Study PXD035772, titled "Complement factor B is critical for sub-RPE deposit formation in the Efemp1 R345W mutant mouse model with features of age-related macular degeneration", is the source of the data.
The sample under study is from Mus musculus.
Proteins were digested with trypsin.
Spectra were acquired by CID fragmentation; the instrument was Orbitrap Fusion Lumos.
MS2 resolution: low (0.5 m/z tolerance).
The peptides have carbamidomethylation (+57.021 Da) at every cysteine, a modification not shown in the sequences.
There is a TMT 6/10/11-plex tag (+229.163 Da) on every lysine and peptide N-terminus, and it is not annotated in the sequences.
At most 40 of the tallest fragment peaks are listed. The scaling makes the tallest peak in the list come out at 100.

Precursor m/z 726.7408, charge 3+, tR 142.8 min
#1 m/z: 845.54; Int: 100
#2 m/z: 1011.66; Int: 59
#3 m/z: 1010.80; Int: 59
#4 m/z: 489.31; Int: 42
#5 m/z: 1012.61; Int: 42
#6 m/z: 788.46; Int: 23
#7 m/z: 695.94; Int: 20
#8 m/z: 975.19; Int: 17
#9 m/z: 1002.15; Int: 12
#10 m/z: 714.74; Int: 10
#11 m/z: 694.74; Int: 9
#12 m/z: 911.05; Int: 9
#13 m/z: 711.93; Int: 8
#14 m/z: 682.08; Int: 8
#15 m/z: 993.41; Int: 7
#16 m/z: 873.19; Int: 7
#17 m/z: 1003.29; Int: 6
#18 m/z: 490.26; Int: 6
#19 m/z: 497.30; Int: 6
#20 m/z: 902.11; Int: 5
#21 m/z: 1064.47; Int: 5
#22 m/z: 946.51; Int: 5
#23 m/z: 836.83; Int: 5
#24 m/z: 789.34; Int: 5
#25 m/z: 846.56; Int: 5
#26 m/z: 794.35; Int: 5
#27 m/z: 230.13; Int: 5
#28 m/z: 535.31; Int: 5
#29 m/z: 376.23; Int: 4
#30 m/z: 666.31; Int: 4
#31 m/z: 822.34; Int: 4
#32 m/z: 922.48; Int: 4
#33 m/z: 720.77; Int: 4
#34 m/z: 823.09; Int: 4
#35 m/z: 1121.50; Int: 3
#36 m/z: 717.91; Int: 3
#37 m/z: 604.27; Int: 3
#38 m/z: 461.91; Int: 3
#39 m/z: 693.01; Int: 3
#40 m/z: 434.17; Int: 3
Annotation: y1 at 376.23, y2 at 489.31, y3 at 604.27, y5 at 788.46, y11(2+) at 693.01, y13(2+) at 822.34, y14(2+) at 873.19, y15(2+) at 946.51, b2 at 434.17, b3 at 535.31, b4 at 666.31, b5 at 794.35, b6 at 922.48, b7 at 993.41, b8 at 1064.47, b9 at 1121.50, b11(2+) at 695.94, b14(2+) at 845.54, b15(2+) at 902.11, p-H2O(3+) at 720.77, y2 M+1 at 490.26, y5 M+1 at 789.34
Peptide call: GFTMQQAAGLRPSDLK (almost certain)
PTMs: only the fixed ones; Calculated monoisotopic mass: 2177.2033 Da; Explained intensity: 50%; Cleavages seen: 13 of 15; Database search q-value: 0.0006; Species: Mus musculus; Residues the ladder does not order: L10-R11, P12-S13